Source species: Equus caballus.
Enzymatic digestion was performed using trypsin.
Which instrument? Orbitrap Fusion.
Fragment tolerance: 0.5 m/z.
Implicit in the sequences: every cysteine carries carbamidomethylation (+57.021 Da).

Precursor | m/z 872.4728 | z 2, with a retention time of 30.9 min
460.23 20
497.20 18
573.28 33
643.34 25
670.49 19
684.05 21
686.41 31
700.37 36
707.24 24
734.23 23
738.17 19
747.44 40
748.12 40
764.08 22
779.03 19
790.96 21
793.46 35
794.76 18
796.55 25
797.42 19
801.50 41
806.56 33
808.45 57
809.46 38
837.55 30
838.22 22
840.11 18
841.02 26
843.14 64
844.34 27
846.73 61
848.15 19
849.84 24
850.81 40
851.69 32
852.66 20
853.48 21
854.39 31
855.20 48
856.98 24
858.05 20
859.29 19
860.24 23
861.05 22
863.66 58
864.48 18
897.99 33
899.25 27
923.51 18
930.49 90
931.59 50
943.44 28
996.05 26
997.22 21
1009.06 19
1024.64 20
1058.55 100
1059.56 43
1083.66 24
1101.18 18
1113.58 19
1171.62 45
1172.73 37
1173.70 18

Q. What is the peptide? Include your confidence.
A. GCLELIKETGVQIAGR [near certain]

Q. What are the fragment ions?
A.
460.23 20 b4
497.20 18 ?
573.28 33 b5
643.34 25 y6
670.49 19 ?
684.05 21 ?
686.41 31 b6
700.37 36 y7
707.24 24 ?
734.23 23 ?
738.17 19 ?
747.44 40 ?
748.12 40 ?
764.08 22 y14 2+
779.03 19 ?
790.96 21 ?
793.46 35 ?
794.76 18 ?
796.55 25 ?
797.42 19 ?
801.50 41 y8
806.56 33 ?
808.45 57 ?
809.46 38 ?
837.55 30 ?
838.22 22 ?
840.11 18 ?
841.02 26 ?
843.14 64 ?
844.34 27 ?
846.73 61 ?
848.15 19 ?
849.84 24 ?
850.81 40 ?
851.69 32 ?
852.66 20 ?
853.48 21 ?
854.39 31 ?
855.20 48 ?
856.98 24 ?
858.05 20 ?
859.29 19 ?
860.24 23 ?
861.05 22 ?
863.66 58 precursor-H2O 2+
864.48 18 ?
897.99 33 ?
899.25 27 ?
923.51 18 ?
930.49 90 y9
931.59 50 y9 isotope
943.44 28 b8
996.05 26 ?
997.22 21 ?
1009.06 19 ?
1024.64 20 ?
1058.55 100 y10
1059.56 43 y10 isotope
1083.66 24 ?
1101.18 18 ?
1113.58 19 ?
1171.62 45 y11
1172.73 37 y11 isotope
1173.70 18 ?

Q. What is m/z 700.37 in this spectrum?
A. That's y7 at m/z 700.37, in other words the last 7 residues (GVQIAGR), charge 1+.

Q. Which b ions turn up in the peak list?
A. b4, b5, b6 and b8.